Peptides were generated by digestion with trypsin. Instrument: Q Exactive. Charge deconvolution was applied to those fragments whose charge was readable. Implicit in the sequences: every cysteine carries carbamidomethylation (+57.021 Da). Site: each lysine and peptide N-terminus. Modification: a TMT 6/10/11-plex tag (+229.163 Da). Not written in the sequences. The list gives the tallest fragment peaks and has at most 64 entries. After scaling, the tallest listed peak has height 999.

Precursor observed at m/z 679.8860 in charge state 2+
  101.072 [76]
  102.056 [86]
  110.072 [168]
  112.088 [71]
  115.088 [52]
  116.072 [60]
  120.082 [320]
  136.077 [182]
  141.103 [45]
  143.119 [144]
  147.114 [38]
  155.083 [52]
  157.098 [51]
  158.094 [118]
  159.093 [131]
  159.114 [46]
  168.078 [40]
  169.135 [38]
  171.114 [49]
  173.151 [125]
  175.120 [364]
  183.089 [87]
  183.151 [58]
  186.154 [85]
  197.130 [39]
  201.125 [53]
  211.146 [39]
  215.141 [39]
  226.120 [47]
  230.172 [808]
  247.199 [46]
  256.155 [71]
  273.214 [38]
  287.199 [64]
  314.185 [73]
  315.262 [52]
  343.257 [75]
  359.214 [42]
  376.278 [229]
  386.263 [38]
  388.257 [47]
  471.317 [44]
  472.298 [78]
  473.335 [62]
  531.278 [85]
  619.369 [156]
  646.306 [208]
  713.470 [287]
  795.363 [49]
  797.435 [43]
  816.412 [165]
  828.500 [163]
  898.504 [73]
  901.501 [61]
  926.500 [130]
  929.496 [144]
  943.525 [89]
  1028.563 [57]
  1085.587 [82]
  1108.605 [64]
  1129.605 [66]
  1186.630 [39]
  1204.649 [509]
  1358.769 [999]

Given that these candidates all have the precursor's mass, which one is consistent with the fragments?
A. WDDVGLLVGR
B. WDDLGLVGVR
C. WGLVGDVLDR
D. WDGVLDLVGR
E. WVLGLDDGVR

The answer is B, WDDLGLVGVR.

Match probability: 0.99
Ions assigned:
imm. R-NH3: 112.088
y1-NH3: 158.094
imm. W: 159.093
y1: 175.120
intact tag: 230.172
y3-NH3: 314.185
a1: 388.257
b2: 531.278
b3: 646.306
y7: 713.470
b5: 816.412
y8: 828.500
a6: 901.501
y9-NH3: 926.500
b6: 929.496
y9: 943.525
b7: 1028.563
b8: 1085.587
prec: 1358.769